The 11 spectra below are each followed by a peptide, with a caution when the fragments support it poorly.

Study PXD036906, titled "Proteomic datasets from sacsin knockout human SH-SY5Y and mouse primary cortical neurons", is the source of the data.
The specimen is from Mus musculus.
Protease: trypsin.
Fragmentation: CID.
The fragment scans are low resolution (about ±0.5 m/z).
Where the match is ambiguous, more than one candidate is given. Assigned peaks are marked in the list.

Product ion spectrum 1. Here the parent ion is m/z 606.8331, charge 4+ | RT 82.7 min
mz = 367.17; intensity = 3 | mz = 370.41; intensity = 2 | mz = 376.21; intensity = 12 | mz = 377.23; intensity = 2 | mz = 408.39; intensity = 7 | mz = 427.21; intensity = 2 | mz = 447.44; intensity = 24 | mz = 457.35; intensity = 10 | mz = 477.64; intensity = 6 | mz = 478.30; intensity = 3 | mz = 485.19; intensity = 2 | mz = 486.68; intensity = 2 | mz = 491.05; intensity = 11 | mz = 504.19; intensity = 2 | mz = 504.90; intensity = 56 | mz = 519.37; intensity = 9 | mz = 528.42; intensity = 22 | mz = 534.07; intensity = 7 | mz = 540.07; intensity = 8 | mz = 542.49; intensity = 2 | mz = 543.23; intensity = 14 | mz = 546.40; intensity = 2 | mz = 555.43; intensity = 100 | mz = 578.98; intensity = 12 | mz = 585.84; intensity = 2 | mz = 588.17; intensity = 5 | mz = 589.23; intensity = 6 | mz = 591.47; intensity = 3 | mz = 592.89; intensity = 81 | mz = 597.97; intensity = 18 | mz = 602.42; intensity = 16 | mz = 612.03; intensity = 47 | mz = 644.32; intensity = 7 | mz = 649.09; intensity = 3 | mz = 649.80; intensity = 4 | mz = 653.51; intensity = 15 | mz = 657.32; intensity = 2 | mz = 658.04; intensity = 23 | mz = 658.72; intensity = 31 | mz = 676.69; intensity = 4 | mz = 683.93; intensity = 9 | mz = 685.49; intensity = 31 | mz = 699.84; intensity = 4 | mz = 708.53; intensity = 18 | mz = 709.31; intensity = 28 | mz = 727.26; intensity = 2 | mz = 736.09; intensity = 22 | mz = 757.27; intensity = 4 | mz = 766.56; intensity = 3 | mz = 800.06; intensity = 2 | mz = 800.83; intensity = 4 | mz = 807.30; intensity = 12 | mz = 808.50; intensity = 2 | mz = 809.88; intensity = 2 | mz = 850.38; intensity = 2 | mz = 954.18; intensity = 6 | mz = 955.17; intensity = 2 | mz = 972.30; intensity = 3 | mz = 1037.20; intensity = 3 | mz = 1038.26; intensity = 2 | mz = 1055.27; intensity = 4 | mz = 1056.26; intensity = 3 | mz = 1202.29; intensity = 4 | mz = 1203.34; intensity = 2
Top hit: none found
Observed mass: 2423.303 Da

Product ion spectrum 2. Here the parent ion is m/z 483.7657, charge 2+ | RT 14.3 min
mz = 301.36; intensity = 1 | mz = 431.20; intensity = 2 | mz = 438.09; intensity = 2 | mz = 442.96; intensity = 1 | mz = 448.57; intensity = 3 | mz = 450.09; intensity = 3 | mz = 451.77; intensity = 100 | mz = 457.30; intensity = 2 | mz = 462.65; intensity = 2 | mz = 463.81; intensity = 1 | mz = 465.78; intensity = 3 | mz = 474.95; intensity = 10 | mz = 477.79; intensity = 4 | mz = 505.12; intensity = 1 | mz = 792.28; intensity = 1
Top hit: no confident match
Observed mass: 965.517 Da

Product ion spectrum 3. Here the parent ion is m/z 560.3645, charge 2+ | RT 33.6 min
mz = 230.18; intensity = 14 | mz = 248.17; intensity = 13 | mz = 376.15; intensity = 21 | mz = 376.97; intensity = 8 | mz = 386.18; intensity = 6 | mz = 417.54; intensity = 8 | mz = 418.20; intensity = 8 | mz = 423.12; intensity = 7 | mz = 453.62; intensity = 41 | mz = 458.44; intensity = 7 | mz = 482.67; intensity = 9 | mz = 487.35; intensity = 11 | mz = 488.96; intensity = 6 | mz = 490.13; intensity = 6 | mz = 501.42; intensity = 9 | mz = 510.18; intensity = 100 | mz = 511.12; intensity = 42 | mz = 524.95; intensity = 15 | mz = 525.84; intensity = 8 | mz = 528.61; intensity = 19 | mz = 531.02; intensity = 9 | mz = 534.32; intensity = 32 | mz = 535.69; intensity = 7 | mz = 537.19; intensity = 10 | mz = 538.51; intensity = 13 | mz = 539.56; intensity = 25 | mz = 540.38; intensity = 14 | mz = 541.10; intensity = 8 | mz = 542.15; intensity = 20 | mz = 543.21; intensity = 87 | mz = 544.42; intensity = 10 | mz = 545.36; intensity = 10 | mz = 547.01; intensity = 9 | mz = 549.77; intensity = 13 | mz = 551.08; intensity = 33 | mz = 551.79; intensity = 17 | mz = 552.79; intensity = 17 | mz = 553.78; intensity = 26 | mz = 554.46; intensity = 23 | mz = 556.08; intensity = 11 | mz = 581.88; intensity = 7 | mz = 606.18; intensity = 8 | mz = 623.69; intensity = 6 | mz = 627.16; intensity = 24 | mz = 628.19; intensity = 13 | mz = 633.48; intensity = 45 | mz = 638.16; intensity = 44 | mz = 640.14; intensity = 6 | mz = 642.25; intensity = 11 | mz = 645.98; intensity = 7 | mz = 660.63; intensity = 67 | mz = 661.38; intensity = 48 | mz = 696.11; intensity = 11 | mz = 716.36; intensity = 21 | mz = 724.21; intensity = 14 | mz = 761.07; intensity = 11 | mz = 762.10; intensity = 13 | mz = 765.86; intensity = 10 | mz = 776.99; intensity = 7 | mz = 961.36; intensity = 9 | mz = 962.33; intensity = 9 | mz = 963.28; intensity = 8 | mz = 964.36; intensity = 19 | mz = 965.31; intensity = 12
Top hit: no confident match
Observed mass: 1118.714 Da

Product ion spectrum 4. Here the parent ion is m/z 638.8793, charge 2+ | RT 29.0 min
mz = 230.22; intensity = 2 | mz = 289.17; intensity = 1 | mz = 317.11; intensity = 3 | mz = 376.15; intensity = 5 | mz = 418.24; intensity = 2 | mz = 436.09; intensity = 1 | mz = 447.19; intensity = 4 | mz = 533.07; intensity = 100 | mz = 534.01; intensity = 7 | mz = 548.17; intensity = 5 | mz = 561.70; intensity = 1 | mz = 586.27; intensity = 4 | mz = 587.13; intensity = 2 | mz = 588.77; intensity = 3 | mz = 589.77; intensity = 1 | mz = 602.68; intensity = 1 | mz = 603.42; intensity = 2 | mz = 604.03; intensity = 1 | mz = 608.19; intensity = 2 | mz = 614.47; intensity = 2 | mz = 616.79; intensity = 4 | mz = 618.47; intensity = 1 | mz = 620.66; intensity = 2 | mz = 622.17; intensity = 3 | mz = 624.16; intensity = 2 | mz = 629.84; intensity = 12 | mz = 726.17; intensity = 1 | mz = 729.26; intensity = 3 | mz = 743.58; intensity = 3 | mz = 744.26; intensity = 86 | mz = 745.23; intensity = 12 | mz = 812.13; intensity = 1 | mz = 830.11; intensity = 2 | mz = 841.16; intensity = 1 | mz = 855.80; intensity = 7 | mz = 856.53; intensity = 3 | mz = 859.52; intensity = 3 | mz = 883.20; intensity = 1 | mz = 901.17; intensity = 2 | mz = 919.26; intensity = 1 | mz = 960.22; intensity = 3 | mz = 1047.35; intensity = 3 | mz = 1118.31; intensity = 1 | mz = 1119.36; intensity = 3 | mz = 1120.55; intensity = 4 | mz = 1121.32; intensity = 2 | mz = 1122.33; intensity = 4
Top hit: no peptide assigned
Observed mass: 1275.744 Da

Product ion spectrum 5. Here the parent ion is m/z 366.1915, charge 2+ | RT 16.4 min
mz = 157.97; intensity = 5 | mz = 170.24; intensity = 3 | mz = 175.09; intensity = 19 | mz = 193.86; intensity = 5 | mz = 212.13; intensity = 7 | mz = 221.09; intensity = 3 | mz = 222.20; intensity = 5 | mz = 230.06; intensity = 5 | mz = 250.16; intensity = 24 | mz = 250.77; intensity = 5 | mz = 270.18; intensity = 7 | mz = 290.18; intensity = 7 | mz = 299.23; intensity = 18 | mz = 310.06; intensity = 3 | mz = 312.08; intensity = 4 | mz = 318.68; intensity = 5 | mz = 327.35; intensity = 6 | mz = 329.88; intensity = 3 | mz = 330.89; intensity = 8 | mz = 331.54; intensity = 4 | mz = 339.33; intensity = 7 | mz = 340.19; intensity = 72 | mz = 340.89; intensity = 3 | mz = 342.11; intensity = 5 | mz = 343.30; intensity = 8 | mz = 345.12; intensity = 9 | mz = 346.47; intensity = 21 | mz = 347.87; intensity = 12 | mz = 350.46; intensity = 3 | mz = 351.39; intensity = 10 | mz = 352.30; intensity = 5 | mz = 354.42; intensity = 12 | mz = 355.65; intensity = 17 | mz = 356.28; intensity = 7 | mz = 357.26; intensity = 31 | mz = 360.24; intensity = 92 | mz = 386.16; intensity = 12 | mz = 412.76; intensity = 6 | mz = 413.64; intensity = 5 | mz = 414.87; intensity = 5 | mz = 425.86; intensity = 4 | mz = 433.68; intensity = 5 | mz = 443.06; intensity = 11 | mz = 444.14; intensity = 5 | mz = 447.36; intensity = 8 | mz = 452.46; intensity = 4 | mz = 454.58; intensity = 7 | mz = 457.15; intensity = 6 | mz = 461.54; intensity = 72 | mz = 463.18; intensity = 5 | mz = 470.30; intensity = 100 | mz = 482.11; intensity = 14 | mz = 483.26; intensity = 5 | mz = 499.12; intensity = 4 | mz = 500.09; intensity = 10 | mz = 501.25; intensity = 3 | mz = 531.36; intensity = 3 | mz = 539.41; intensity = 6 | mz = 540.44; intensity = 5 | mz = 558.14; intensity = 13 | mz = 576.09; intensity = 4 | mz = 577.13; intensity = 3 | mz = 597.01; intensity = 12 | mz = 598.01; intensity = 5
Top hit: unidentified
Observed mass: 730.368 Da

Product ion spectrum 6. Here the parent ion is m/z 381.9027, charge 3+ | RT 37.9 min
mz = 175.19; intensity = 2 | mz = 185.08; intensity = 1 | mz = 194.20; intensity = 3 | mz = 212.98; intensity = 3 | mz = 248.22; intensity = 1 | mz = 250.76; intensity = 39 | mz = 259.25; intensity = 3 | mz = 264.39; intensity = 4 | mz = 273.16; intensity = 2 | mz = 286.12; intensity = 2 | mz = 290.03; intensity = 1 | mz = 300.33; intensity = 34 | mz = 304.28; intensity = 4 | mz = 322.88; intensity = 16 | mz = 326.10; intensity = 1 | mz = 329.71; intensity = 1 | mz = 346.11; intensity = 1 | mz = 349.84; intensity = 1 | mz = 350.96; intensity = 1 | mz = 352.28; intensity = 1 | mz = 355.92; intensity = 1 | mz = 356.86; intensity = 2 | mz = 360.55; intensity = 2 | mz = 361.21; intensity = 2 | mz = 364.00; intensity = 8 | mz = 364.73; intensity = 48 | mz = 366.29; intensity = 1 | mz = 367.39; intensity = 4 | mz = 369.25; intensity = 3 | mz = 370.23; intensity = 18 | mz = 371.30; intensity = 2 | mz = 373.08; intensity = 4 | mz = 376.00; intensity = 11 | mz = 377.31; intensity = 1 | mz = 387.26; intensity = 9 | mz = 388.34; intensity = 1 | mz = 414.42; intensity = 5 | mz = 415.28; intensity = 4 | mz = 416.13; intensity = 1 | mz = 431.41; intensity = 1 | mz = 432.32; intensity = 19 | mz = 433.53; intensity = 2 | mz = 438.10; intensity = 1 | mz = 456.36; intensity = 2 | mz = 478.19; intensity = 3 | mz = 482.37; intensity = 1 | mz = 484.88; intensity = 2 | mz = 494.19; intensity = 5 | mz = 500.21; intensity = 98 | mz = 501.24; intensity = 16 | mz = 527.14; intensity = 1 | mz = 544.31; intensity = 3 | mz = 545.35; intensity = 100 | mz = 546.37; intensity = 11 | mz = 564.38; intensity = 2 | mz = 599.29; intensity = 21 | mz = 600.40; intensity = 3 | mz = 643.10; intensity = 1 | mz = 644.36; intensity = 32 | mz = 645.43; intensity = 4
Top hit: not identified
Observed mass: 1142.686 Da

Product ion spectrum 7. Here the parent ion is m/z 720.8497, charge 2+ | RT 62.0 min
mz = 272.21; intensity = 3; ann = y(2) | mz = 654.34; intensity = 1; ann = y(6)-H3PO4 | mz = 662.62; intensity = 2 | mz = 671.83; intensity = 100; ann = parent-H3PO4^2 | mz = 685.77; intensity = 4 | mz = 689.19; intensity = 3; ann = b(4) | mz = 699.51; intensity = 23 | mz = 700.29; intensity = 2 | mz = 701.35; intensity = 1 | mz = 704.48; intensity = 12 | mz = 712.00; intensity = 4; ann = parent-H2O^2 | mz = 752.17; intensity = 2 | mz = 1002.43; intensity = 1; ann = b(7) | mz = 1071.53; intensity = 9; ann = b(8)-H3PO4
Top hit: (+229.16)-EQSDISIS(+79.97)PR, 75%
Observed mass: 1439.685 Da

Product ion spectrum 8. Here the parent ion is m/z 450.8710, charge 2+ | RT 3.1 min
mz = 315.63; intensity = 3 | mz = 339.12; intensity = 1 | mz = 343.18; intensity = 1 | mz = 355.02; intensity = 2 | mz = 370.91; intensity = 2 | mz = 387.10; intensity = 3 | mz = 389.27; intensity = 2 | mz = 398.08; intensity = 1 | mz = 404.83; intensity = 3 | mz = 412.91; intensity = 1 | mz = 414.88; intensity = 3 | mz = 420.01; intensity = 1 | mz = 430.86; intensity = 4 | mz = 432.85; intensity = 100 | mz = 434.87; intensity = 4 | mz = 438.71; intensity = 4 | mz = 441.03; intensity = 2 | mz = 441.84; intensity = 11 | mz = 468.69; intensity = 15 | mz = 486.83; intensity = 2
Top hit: no confident match
Observed mass: 899.727 Da

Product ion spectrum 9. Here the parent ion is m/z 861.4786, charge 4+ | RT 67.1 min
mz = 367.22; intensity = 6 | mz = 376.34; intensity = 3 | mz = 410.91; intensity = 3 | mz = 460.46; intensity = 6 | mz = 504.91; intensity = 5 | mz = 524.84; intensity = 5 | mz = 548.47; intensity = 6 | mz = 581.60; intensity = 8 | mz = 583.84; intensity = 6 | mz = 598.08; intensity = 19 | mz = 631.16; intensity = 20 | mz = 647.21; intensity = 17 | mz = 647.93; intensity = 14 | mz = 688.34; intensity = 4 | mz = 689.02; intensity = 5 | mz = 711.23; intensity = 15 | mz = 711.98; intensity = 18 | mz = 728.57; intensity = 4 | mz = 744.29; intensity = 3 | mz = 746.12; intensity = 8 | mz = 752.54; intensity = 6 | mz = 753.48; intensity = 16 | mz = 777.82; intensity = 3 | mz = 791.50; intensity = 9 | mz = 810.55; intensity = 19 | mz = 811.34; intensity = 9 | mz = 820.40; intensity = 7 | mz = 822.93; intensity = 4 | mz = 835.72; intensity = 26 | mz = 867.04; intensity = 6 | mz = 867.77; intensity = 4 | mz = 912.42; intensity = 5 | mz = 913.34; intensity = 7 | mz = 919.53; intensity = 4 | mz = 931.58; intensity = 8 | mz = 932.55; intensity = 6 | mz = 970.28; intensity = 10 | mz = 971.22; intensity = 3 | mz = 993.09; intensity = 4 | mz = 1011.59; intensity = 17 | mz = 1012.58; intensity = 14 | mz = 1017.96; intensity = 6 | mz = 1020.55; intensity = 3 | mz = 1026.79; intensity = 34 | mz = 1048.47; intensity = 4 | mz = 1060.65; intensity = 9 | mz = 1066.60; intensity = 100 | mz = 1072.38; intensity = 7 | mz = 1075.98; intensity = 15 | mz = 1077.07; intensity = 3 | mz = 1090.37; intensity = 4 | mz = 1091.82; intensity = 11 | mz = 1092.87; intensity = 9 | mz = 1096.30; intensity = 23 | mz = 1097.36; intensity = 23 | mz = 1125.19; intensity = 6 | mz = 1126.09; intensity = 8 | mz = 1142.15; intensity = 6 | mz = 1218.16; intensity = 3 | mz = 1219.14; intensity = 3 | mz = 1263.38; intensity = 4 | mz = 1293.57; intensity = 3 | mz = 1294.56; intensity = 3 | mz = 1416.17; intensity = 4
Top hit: unknown
Observed mass: 3441.885 Da

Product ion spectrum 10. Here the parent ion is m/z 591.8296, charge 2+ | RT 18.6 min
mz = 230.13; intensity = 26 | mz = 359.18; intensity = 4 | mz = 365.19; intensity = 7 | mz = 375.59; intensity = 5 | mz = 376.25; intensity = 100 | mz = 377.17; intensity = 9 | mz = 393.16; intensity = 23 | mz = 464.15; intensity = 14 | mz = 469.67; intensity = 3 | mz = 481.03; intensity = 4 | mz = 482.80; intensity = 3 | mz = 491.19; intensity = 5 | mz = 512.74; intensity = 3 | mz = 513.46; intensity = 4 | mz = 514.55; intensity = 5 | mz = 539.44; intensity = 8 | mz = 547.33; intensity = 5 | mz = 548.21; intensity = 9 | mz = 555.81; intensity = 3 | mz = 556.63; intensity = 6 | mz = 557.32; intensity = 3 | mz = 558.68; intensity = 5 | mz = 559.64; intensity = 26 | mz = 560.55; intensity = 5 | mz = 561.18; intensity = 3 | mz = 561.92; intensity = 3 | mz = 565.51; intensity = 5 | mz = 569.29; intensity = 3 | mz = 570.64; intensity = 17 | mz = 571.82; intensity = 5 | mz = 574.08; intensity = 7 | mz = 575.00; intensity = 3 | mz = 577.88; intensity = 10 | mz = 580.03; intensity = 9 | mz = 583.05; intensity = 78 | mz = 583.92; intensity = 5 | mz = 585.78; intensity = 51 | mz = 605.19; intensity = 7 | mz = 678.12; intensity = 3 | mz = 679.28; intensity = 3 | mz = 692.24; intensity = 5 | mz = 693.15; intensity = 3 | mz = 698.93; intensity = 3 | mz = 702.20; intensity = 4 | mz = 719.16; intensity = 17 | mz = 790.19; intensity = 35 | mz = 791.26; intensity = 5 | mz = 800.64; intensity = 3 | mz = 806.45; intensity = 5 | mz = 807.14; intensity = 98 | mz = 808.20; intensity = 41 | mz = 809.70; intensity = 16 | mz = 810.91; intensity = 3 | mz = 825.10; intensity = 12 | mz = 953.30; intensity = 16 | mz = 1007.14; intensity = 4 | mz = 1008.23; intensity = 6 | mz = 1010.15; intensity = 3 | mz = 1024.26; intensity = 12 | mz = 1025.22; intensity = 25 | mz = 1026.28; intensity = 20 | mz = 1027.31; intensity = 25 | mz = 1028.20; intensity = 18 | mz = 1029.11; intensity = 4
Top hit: not identified
Observed mass: 1181.645 Da

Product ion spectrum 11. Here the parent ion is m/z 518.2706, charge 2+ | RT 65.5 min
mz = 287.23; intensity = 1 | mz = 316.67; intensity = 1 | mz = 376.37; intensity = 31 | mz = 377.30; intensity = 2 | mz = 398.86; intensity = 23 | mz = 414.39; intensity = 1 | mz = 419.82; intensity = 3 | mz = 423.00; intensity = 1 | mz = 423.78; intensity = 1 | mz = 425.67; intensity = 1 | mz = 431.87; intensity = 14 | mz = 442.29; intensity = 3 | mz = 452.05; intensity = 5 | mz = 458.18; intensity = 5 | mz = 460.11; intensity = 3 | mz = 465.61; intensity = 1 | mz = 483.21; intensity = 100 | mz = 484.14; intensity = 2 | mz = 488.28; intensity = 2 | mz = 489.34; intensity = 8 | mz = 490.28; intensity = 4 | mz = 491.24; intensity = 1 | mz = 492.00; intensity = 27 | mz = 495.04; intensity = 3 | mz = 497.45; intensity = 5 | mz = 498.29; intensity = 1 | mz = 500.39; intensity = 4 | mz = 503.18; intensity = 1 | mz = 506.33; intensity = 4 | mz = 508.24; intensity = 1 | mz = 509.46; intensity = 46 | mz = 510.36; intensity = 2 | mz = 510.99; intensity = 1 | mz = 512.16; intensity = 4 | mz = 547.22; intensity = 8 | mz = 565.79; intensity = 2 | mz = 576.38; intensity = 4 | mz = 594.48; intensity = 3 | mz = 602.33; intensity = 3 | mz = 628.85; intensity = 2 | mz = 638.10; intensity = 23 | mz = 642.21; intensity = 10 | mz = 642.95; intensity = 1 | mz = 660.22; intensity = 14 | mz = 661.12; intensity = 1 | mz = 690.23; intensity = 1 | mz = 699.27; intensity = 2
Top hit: none found
Observed mass: 1034.527 Da